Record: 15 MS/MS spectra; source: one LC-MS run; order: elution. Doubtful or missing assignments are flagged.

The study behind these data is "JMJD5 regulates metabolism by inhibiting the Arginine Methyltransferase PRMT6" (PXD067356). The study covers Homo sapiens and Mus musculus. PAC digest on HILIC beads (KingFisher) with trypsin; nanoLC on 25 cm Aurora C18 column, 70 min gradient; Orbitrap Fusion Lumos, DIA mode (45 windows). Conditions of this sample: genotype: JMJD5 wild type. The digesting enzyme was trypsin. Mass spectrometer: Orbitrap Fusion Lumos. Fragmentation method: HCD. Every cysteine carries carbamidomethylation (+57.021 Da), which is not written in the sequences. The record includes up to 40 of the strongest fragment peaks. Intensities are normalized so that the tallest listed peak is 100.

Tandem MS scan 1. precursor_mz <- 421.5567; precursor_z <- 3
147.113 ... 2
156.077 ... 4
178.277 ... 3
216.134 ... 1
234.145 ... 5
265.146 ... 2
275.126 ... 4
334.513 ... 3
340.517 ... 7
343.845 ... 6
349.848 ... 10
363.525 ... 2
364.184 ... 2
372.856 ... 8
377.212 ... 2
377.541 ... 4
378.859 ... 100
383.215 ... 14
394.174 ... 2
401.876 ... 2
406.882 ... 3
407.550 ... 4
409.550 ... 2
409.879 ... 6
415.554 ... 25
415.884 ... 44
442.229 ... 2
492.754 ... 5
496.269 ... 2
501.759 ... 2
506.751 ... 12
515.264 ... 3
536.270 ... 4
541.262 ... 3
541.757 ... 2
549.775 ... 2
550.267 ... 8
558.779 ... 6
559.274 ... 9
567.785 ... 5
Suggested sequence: not identified

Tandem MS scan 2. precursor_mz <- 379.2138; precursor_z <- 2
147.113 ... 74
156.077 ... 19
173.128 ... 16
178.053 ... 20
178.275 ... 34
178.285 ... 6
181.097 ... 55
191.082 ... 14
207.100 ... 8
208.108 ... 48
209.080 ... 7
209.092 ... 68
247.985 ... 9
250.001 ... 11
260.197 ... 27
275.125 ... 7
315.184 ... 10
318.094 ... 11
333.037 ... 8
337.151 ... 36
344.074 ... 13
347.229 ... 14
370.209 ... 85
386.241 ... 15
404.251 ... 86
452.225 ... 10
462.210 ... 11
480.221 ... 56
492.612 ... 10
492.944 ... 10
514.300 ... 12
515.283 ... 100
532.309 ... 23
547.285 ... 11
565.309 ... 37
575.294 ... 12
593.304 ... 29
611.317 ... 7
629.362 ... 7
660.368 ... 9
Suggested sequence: QPQGSLK [probable, 95%]
PTMs: none
Elemental formula: C32H56N10O11
Bonds covered: 6 of 6
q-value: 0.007
Source protein: 5'-3' DNA helicase ZGRF1 (ZGRF1, Q86YA3)
Peak assignments:
mz,ion
515.283,y(5)-NH3
404.251,y(4)
370.209,precursor-H2O^2+
147.113,y(1)
209.092,b(2)-NH3
480.221,b(5)-H2O
208.108,b(2)-H2O
337.151,b(3)-NH3
593.304,b(6)-H2O
260.197,y(2)
532.309,y(5)
386.241,y(4)-H2O
347.229,y(3)
514.300,y(5)-H2O
315.184,y(6)^2+
611.317,b(6)
629.362,y(6)

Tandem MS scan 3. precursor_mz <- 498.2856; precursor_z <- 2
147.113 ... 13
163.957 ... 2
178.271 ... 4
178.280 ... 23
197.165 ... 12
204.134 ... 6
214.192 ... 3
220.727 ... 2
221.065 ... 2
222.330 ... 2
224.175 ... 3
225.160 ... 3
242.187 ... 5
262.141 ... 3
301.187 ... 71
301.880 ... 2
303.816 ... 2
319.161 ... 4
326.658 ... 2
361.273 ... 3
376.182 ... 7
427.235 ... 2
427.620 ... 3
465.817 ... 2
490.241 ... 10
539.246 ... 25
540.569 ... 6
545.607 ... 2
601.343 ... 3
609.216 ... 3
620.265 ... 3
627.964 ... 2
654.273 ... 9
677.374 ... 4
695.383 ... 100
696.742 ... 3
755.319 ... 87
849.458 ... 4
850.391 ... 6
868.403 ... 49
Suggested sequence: LARAPADPGK [possible, 40%] / something else [possible, 60%]
Peak assignments:
mz,ion
695.383,b(7)
301.187,y(3)
147.113,y(1)
204.134,y(2)
849.458,b(9)
677.374,b(7)-H2O
Another precursor seems to contribute: KITDYGGDK [z=2] - b(2) 242.187, y(2) 262.141, y(3) 319.161, y(4) 376.182, y(5) 539.246, y(6) 654.273, y(7) 755.319, b(8) 850.391, y(8) 868.403

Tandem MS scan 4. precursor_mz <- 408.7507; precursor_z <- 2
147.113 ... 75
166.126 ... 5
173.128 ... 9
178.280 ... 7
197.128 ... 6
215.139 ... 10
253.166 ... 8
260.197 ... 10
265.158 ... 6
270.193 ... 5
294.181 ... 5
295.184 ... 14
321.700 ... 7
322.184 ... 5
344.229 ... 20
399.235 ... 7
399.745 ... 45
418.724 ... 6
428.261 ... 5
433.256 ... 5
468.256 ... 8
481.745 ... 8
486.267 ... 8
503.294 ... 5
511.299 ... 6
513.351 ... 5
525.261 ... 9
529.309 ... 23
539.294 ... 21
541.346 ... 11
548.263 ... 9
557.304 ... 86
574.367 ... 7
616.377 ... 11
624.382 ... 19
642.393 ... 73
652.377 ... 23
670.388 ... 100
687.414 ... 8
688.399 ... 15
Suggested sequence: ELRSALK [probable, 90%]
PTMs: none
Elemental formula: C35H65N11O11
Bonds covered: 6 of 6
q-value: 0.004
Source protein: Zinc finger MYM-type protein 1 (ZMYM1, Q5SVZ6)
Peak assignments:
mz,ion
670.388,b(6)
557.304,b(5)
147.113,y(1)
642.393,a(6)
399.745,precursor-H2O^2+
529.309,a(5)
652.377,b(6)-H2O
539.294,b(5)-H2O
344.229,y(6)^2+
260.197,y(2)
215.139,a(2)
468.256,b(4)-H2O
486.267,b(4)
574.367,y(5)
399.235,b(3)
270.193,int(LR)
428.261,int(LRSA)

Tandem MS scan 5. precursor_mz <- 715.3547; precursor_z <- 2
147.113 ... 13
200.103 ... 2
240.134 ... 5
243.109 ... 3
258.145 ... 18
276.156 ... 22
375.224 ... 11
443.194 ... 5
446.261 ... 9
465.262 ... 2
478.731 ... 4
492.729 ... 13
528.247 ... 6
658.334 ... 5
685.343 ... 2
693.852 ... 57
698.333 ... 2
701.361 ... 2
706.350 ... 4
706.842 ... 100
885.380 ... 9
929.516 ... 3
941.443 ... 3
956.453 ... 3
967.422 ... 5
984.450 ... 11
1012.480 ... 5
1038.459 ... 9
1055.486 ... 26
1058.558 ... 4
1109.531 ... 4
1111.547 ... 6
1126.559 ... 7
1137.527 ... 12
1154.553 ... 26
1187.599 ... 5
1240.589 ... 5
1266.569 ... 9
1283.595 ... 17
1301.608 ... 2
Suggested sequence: RGGDGQINEQVEK [likely, 80%] / something else [unlikely, 20%]
Peak assignments:
mz,ion
706.842,precursor-NH3^2+
1154.553,b(11)
1055.486,b(10)
276.156,y(2)
258.145,y(2)-H2O
1283.595,b(12)
147.113,y(1)
1137.527,b(11)-NH3
375.224,y(3)
1038.459,b(10)-NH3
1266.569,b(12)-NH3
1126.559,a(11)
528.247,b(10)^2+
706.350,precursor-H2O^2+

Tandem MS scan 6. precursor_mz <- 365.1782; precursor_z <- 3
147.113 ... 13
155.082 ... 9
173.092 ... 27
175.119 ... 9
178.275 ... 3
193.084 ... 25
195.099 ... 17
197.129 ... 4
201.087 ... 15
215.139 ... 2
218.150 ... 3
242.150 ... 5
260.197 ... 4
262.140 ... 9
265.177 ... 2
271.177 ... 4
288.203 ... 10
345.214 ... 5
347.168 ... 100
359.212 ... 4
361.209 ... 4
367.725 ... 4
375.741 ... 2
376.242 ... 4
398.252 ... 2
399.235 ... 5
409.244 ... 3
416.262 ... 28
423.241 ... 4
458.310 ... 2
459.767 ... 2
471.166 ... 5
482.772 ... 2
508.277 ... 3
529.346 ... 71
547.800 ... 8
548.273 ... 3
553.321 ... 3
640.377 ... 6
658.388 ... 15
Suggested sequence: no reliable match

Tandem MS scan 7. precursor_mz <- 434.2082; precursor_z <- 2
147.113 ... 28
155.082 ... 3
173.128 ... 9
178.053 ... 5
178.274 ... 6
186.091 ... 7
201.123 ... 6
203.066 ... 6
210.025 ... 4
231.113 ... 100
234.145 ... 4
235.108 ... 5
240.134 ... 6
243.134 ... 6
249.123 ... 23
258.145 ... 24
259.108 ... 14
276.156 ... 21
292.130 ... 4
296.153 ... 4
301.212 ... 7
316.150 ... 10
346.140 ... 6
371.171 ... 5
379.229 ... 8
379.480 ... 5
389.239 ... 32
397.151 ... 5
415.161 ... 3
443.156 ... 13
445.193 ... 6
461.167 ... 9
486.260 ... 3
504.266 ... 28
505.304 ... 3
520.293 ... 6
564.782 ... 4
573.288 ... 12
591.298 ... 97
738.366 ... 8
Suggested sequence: EFSDLEK [confident, 98%]
PTMs: none
Elemental formula: C38H58N8O15
Bonds covered: 6 of 6
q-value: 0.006
Source protein: Centlein (CNTLN, Q9NXG0)
Peak assignments:
mz,ion
591.298,y(5)
389.239,y(3)
147.113,y(1)
504.266,y(4)
258.145,y(2)-H2O
249.123,a(2)
276.156,y(2)
259.108,b(2)-H2O
573.288,y(5)-H2O
316.150,int(SDL)
461.167,b(4)-H2O
738.366,y(6)
243.134,int(LE)
346.140,b(3)-H2O
203.066,int(SD)
445.193,int(SDLE)
235.108,int(FS)
296.153,y(5)^2+
486.260,y(4)-H2O

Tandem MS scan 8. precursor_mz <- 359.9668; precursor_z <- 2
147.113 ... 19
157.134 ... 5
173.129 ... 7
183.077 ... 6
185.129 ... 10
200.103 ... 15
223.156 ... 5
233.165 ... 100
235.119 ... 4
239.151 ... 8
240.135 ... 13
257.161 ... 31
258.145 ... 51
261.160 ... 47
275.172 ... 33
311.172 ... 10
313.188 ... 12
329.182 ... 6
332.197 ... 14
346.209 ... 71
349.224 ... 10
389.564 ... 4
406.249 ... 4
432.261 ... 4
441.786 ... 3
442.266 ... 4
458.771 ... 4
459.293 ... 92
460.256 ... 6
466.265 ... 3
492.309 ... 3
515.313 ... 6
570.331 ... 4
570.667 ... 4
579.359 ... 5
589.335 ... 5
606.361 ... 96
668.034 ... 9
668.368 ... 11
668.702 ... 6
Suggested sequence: unknown

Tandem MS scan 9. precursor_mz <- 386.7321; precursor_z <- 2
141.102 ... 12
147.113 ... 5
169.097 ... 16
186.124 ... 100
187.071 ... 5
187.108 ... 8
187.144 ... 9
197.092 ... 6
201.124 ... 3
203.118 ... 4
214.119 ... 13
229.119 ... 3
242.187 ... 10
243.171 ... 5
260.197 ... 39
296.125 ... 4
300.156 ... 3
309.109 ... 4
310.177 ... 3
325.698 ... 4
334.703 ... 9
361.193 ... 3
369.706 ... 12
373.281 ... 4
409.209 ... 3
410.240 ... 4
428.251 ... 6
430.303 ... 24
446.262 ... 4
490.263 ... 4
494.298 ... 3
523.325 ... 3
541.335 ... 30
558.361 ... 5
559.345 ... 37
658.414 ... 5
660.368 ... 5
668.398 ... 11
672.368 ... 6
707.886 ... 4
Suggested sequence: NVEGLKL [probable, 90%]
PTMs: none
Elemental formula: C34H61N9O11
Bonds covered: 5 of 6
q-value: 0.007
Source protein: Protein LTV1 homolog (LTV1, Q96GA3)
Peak assignments:
mz,ion
186.124,a(2)
260.197,y(2)
559.345,y(5)
541.335,y(5)-H2O
430.303,y(4)
214.119,b(2)
242.187,y(2)-H2O
197.092,b(2)-NH3
428.251,int(EGLK)
187.071,int(EG)
658.414,y(6)
243.171,y(2)-NH3
373.281,y(3)
201.124,int(VE-CO)
300.156,int(EGL)
229.119,int(VE)

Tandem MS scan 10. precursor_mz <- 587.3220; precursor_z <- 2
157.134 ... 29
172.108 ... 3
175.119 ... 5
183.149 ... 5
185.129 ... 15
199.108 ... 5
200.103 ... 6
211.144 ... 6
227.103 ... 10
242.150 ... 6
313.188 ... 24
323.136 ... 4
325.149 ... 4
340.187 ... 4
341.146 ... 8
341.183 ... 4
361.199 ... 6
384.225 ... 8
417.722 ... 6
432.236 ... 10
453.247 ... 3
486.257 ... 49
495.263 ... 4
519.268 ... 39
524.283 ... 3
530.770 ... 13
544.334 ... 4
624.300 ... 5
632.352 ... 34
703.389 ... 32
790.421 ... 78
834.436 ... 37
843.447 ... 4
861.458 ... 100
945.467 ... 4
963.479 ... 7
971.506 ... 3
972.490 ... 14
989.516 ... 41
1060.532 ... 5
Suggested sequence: QALASLGAWTR [likely, 80%] / something else [unlikely, 20%]
Peak assignments:
mz,ion
861.458,y(8)
790.421,y(7)
703.389,y(6)
157.134,int(AL-CO)
313.188,b(3)
185.129,int(AL)
384.225,b(4)
200.103,b(2)
242.150,int(LGA)
175.119,y(1)
843.447,y(8)-H2O
172.108,a(2)
453.247,b(5)-H2O

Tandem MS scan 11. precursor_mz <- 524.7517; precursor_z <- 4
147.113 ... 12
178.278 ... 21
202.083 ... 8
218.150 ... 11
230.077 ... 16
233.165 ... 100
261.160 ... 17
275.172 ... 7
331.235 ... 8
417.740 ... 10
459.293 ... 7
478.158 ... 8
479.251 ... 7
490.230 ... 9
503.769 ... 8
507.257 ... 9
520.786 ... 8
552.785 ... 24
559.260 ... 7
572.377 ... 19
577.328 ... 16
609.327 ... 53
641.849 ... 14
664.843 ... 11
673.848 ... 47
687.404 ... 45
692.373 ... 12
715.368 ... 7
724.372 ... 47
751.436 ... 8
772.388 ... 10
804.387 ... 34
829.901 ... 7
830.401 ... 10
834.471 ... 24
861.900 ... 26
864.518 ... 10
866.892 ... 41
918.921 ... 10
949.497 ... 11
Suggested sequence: no confident match

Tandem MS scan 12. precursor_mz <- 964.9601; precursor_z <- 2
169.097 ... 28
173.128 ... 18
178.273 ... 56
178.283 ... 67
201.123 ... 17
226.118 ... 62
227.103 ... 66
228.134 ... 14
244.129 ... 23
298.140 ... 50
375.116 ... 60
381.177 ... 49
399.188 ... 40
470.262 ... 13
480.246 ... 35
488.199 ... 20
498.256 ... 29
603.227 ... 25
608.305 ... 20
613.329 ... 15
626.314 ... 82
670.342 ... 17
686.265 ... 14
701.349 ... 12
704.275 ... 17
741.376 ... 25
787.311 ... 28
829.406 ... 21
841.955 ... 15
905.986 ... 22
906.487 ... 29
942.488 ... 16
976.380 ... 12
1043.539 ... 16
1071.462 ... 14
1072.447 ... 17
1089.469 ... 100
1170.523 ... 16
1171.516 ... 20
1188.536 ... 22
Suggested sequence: unknown

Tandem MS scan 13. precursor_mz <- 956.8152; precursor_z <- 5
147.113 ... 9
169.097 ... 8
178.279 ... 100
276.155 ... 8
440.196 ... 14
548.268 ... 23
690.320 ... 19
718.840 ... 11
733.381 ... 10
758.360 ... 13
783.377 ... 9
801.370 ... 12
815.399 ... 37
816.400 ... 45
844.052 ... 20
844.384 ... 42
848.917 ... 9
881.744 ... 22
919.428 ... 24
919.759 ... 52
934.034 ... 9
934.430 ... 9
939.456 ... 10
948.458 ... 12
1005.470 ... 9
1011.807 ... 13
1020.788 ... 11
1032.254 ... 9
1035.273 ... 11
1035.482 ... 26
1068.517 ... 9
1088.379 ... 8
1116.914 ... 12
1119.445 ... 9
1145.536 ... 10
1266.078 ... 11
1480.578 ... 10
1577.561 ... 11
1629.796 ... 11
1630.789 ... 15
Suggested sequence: not identified

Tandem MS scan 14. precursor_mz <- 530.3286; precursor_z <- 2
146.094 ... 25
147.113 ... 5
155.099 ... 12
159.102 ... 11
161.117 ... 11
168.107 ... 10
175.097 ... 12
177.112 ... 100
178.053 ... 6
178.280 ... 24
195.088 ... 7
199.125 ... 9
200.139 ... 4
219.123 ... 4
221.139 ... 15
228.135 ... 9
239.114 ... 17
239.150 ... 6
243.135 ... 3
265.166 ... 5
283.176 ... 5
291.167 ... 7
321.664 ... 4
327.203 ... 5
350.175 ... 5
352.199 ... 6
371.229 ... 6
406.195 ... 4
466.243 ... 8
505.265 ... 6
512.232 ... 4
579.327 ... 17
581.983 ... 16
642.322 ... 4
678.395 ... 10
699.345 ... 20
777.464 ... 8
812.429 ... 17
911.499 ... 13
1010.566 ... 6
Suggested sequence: unassigned

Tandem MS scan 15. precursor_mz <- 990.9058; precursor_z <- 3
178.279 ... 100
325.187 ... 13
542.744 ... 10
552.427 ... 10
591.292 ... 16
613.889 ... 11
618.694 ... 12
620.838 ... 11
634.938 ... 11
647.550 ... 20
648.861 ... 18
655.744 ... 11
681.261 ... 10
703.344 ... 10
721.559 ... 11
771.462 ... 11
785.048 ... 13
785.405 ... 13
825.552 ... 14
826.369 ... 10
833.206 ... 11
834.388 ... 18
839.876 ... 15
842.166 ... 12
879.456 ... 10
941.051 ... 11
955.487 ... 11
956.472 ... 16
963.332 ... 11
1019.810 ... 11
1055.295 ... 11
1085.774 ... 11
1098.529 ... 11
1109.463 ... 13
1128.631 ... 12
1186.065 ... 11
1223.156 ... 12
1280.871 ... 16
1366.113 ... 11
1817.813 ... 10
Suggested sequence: unassigned